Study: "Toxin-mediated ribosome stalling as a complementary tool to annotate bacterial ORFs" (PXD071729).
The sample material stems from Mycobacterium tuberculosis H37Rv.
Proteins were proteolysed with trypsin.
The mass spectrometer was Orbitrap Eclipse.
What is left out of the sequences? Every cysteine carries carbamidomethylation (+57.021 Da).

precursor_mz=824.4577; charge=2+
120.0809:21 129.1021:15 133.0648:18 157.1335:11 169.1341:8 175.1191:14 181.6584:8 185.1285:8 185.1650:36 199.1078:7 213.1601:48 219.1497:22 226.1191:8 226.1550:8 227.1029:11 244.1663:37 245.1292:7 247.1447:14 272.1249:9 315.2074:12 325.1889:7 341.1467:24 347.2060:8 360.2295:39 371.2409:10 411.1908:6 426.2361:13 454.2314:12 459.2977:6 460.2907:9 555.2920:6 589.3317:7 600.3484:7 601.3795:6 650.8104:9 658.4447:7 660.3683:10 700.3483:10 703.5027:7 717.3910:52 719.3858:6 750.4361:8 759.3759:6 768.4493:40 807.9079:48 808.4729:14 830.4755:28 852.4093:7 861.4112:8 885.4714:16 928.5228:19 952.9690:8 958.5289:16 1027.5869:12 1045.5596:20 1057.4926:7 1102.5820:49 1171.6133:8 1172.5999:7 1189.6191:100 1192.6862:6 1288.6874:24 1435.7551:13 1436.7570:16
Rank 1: IVFVSGSQLGAELATR
Posterior probability: 0.99
Alternatives: none
Molecular formula: C73H122N20O23 | Mass error: +1.0 ppm | Share of listed intensity explained: 54% | Cleavages seen: 13 of 15 | Observed mass: 1646.901 Da
Fragment ions: 175.1191 y(1), 347.2060 y(3), 460.2907 y(4), 589.3317 y(5), 660.3683 y(6), 717.3910 y(7), 830.4755 y(8), 958.5289 y(9), 1045.5596 y(10), 1102.5820 y(11), 1189.6191 y(12), 1288.6874 y(13), 1435.7551 y(14), 213.1601 b(2), 360.2295 b(3), 459.2977 b(4), 1172.5999 y(12)-NH3, 185.1650 a(2), 157.1335 LA-CO internal, 185.1285 LA internal, 219.1497 VF-CO internal, 247.1447 VF internal, 120.0809 imm. F, 1436.7570 y(14) iso1